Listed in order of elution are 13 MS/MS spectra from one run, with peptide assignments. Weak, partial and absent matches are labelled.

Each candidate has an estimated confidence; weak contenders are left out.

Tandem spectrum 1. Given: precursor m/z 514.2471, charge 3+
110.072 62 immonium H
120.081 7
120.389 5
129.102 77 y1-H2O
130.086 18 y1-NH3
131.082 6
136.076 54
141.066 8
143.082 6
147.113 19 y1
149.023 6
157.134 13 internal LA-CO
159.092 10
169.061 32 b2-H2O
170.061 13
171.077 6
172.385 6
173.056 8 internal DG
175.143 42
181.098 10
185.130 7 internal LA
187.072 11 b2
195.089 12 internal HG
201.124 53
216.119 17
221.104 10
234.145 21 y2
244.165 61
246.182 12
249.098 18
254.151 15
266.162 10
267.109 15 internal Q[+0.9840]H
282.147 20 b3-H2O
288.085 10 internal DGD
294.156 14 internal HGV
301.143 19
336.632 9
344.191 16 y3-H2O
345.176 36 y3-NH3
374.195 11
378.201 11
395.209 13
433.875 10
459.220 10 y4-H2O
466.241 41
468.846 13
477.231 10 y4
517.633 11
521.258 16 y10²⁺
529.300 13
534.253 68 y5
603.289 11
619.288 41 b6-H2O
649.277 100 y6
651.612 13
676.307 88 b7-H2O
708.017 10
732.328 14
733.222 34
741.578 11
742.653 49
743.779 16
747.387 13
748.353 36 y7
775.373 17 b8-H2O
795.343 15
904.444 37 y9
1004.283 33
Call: EGLAQ[+0.9840]HGVVDGDQSK - 90%
Monoisotopic mass: 1539.7165 Da | Intensity explained: 52%

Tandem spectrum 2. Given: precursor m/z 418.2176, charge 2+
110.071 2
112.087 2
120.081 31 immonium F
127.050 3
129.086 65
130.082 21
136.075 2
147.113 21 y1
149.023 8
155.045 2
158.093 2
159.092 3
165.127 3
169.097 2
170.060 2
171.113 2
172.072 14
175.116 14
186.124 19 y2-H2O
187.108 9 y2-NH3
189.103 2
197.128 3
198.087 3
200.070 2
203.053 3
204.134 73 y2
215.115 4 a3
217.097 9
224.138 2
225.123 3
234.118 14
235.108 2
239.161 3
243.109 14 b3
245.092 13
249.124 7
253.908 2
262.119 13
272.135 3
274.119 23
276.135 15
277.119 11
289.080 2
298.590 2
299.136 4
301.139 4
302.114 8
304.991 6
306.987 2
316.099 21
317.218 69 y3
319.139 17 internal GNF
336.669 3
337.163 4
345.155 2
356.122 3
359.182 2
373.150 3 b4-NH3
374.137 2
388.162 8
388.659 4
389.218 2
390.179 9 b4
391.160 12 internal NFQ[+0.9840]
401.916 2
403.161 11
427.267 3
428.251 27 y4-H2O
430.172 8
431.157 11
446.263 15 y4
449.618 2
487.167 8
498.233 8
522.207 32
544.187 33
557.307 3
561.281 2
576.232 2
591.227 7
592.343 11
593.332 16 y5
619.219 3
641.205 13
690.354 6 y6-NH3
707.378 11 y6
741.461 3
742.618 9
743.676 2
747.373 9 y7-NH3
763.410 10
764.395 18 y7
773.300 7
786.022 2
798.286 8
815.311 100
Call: AGNFQ[+0.9840]LGK - 95%
Monoisotopic mass: 834.4236 Da | Intensity explained: 37%

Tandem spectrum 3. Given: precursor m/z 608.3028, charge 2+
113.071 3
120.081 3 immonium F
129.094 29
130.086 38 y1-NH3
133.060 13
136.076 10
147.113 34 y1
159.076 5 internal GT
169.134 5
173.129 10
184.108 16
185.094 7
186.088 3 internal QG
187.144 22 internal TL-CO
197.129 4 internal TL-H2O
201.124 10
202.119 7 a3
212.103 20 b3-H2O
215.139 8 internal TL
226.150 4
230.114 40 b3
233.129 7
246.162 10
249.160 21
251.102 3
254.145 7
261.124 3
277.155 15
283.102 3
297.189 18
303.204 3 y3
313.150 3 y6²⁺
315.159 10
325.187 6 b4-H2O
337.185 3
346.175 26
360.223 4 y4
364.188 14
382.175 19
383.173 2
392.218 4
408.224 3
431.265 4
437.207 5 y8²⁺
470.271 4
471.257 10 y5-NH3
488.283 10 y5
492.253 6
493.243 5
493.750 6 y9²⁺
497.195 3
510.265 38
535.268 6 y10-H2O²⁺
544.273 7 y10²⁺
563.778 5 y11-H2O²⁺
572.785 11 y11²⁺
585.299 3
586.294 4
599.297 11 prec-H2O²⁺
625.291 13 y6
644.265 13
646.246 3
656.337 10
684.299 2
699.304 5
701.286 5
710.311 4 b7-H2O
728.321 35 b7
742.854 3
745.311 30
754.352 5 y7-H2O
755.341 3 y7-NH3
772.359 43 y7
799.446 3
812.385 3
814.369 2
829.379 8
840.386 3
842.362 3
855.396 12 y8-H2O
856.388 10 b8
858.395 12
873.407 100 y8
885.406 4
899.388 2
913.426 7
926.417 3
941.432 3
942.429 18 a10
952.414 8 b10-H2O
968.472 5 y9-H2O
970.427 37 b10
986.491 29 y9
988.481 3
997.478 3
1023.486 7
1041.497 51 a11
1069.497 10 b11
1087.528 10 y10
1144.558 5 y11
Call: AGTLTFDQGGVK, carrying a sodium ion in place of a proton (+21.982 Da) at an undetermined site - 90%

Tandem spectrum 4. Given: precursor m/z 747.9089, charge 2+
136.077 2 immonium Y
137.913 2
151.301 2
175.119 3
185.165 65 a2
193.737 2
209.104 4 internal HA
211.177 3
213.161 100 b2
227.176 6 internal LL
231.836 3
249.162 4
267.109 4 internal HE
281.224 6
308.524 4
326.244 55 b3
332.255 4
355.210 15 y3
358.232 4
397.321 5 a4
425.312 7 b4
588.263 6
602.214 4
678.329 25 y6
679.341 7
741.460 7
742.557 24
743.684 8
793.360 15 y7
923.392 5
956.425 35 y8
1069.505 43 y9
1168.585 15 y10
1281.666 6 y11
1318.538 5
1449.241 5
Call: VLLVLYDGHEHAK as its M+1 isotope - 99%
Monoisotopic mass: 1492.8038 Da | Intensity explained: 79%

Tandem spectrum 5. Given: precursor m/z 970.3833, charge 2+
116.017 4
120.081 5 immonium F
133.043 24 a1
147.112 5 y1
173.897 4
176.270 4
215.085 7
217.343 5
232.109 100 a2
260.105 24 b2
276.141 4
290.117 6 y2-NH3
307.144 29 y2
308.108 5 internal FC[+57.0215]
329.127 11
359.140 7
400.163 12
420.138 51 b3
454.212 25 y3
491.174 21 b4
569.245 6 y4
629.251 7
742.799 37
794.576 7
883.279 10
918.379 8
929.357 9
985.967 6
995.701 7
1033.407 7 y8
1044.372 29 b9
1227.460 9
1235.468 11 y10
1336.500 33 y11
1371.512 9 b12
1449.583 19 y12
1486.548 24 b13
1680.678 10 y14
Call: C[+57.0215]VC[+57.0215]AITSDDQAQDFC[+57.0215]K plus a sodium ion in place of a proton (+21.982 Da), site not determined - 90%

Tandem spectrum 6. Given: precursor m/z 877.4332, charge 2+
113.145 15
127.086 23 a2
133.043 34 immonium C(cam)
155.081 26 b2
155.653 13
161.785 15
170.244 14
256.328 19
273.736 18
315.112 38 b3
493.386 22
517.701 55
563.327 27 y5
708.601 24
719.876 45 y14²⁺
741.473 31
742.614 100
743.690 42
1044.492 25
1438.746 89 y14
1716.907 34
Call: GPC[+57.0215]PGLNTAANHGFLAR as its M+1 isotope - 60% / other - 40%

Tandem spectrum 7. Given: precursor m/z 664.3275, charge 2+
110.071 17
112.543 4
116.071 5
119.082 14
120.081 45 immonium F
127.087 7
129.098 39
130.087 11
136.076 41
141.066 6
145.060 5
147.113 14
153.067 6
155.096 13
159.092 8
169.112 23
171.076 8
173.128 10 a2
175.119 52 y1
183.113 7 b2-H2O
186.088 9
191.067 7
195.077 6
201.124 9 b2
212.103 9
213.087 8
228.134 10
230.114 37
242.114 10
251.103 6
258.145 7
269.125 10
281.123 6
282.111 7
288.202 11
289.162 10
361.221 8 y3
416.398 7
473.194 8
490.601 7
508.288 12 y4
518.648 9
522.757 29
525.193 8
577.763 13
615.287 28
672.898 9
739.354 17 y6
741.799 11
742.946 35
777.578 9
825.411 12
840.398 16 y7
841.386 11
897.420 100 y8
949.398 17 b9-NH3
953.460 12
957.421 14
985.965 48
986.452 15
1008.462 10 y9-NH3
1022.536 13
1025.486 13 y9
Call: LSTQGTC[+57.0215]AFSVR as its M+1 isotope - 99%
Monoisotopic mass: 1325.6398 Da | Intensity explained: 32%

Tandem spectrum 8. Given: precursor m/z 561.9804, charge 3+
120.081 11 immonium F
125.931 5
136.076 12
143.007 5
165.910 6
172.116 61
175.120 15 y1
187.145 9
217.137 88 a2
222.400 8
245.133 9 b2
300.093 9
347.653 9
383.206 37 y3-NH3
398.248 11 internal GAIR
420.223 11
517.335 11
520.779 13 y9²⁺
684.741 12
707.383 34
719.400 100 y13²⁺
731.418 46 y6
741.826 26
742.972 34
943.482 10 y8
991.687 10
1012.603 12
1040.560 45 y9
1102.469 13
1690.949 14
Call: MIGAIRPPDAFIPQR as its M+2 isotope - 90%
Monoisotopic mass: 1680.9134 Da | Intensity explained: 56%

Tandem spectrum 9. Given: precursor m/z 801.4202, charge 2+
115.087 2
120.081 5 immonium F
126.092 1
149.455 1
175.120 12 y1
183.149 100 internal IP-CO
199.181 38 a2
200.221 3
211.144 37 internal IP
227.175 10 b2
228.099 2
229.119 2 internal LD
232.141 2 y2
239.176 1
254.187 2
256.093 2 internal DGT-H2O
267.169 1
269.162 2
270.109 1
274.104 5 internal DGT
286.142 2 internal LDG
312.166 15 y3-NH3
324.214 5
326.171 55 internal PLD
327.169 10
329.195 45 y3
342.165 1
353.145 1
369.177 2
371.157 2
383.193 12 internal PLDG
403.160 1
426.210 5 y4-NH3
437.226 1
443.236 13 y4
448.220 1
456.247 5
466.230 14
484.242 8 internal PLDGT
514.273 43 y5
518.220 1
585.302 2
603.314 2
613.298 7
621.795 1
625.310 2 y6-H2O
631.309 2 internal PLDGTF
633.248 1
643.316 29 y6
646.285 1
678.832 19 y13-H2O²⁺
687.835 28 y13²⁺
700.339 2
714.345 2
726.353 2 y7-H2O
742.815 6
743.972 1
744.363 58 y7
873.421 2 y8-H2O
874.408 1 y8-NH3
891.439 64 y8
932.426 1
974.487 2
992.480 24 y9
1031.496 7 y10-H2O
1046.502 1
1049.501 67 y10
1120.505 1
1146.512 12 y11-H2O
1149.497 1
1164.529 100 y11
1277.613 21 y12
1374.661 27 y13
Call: LIPLDGTFTEANPGR as its M+1 isotope - 99%
Monoisotopic mass: 1599.8257 Da | Intensity explained: 90%

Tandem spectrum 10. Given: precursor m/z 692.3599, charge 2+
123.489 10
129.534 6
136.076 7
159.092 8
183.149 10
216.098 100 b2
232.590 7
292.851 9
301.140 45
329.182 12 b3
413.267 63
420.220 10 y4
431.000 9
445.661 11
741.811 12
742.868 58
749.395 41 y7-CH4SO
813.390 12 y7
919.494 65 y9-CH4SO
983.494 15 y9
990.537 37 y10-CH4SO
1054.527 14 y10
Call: TNLAGIVM[+15.9949]FGSTR as its M+1 isotope - 90%
Monoisotopic mass: 1381.7024 Da | Intensity explained: 55%

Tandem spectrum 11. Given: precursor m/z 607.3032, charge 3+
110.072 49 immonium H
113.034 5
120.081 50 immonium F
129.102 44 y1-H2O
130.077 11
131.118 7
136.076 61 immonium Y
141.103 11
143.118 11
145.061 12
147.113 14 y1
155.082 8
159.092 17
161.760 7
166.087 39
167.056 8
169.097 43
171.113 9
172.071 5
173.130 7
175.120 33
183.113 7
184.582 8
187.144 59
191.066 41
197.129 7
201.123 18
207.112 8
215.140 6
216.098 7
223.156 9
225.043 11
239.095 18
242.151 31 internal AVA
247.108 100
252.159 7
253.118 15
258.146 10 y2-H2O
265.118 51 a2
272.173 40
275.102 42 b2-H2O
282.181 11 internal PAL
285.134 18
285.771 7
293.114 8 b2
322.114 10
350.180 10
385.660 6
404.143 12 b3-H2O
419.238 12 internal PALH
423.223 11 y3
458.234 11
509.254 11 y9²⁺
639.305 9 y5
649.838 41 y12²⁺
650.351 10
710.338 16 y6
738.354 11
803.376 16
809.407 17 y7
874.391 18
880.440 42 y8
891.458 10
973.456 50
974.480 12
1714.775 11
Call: EYEVPALHAVASEFEK as its M+1 isotope - 99%
Monoisotopic mass: 1817.8836 Da | Intensity explained: 41%

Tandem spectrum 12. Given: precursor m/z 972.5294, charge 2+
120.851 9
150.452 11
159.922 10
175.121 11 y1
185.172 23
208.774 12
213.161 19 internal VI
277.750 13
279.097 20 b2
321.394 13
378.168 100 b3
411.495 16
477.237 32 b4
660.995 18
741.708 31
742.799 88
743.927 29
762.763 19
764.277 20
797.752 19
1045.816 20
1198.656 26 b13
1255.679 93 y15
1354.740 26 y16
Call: YDVVIVGGGPAGLSAASALAR - 90%
Monoisotopic mass: 1943.0476 Da | Intensity explained: 48%

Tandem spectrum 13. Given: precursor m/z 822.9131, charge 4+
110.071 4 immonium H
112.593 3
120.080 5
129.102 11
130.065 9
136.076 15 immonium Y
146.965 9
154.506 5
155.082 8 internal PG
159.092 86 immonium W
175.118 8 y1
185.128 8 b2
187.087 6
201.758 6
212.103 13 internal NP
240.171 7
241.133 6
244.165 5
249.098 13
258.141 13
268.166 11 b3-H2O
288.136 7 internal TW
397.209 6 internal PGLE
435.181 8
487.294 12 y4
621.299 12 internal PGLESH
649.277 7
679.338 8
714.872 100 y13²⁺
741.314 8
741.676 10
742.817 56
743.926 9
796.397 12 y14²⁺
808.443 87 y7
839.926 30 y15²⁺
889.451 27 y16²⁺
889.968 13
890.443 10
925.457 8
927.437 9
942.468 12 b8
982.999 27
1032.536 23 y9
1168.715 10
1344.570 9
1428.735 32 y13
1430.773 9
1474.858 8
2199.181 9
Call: LATWLENNPN[+0.9840]VAWVSYPGLESHPSHQLAR as its M+1 isotope - 55% / LATWLENNPNVAWVSYPGLESHPSHQLAR as its M+2 isotope - 25% / other - 20%
Deamidation and a 13C precursor both add about 1 Da.

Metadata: The sample under study is from Cercospora armoraciae. This study characterises the proteins in droplet exudate produced by the horseradish leaf spot pathogen Cercospora armoraciae grown on potato dextrose agar, to explore the exudate's possible role in virulence. A single pooled exudate sample was analysed by shotgun proteomics, with no comparison groups. Experimental condition: material: hyphal exudate droplets; medium: potato dextrose agar; time: 20 days growth. The proteins underwent trypsin digestion. Instrument = Orbitrap Fusion Lumos.